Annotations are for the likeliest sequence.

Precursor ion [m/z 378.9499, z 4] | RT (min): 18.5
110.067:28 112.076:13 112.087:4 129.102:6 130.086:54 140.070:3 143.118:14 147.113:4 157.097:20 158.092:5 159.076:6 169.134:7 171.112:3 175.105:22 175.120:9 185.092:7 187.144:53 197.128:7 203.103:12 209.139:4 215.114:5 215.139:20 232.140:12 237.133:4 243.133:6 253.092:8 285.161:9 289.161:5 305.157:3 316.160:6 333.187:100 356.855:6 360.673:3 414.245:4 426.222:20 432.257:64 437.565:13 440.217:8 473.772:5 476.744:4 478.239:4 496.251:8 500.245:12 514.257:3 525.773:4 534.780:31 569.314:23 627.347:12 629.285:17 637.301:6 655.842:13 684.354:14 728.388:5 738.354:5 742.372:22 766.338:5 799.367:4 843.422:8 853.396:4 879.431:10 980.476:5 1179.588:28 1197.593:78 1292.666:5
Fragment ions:
| m/z | ion |
|---|---|
| 175.120 | y_1 +R |
| 232.140 | y_2 +G |
| 333.187 | y_3 +T |
| 432.257 | y_4 +V |
| 569.314 | y_5 +H |
| 285.161 | y_5++ |
| 799.367 | y_7 +DD |
| 478.239 | y_8++ +R |
| 534.780 | y_9++ +L |
| 356.855 | y_9+++ |
| 1197.593 | y_10 +E |
| 655.842 | y_11++ +L |
| 437.565 | y_11+++ |
| 203.103 | b_2 +TT |
| 158.092 | y_1-NH3 |
| 215.114 | y_2-NH3 |
| 316.160 | y_3-NH3 |
| 414.245 | y_4-H2O |
| 525.773 | y_9-H2O++ |
| 1179.588 | y_10-H2O |
| 1292.666 | y_11-H2O |
| 185.092 | b_2-H2O |
| 175.105 | a_2 |
| 159.076 | int(TG) |
| 187.144 | int(TL-CO) |
| 197.128 | int(TL-H2O) |
| 209.139 | int(HV-CO) |
| 215.139 | int(TL) |
| 237.133 | int(HV) |
| 243.133 | int(LE) |
| 253.092 | int(DH) |
| 500.245 | int(LRDD) |
| 112.087 | R-NH3 immonium |
Peptide: TTLELRDDHVTGR (secure, 99%)
Theoretical neutral mass: 1511.7692 Da
Intensity explained: 64%
Bonds covered: 10 of 12
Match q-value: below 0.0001
Species: Sordaria macrospora
Measured neutral mass: 1511.770 Da
Order taken from the database: none

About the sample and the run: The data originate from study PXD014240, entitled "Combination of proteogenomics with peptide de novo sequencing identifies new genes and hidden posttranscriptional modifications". Species: Sordaria macrospora. The peptides come from proteins digested with trypsin.